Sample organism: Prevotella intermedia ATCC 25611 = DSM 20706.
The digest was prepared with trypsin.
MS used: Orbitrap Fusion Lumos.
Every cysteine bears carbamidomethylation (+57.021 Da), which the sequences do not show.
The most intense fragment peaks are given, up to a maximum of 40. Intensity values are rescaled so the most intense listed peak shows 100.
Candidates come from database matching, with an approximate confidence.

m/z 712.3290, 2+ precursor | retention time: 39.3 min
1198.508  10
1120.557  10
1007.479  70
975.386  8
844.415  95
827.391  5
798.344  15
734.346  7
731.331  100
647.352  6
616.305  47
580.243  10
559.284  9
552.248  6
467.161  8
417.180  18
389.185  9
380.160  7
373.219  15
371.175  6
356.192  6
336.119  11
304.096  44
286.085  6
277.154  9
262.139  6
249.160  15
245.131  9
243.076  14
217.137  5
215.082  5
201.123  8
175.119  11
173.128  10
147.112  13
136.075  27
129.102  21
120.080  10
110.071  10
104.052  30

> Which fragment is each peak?
175.119	y1 +R
373.219	y3 +PT
559.284	y5 +GE
616.305	y6 +G
731.331	y7 +N[Deamidated]
844.415	y8 +L
1007.479	y9 +Y
1120.557	y10 +L
304.096	b3 +GDM
417.180	b4 +L
580.243	b5 +Y
356.192	y3-NH3
827.391	y8-NH3
286.085	b3-H2O
389.185	a4
552.248	a5
217.137	internal ML-CO
245.131	internal ML
249.160	internal LY-CO
277.154	internal LY
104.052	immonium M
136.075	immonium Y

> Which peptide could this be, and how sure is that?
GDMLYLN[Deamidated]GGEPTR
Est. probability: 99%

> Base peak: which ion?
It is y7 at m/z 731.331: the last 7 residues (NGGEPTR), charge 1+.